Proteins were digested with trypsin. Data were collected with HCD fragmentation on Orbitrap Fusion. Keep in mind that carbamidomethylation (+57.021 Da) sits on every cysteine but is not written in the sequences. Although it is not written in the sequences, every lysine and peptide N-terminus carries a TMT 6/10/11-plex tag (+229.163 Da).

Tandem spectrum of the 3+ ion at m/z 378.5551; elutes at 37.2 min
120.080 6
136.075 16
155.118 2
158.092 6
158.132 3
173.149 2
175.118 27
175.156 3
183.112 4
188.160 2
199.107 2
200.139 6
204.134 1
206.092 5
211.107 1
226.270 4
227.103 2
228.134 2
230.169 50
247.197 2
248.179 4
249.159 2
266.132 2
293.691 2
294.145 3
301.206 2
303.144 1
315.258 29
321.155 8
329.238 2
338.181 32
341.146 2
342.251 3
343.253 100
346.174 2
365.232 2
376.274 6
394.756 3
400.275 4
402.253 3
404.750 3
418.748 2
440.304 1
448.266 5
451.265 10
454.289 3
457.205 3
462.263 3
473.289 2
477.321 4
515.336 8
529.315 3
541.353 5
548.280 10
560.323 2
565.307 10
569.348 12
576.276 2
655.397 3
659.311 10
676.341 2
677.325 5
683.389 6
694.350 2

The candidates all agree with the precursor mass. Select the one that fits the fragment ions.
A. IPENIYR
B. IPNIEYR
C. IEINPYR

Select A (IPENIYR).

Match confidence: almost certain, 99%
Fragment ions: 175.118 (y1); 338.181 (y2); 451.265 (y3); 565.307 (y4); 694.350 (y5); 343.253 (b1); 440.304 (b2); 569.348 (b3); 683.389 (b4); 158.092 (y1-17); 321.155 (y2-17); 548.280 (y4-17); 676.341 (y5-18); 677.325 (y5-17); 315.258 (a1); 541.353 (a3); 655.397 (a4); 199.107 (int. PE-28); 200.139 (int. NI-28); 227.103 (int. PE); 228.134 (int. NI); 341.146 (int. PEN); 136.075 (Imm-Y); 230.169 (cleaved tag)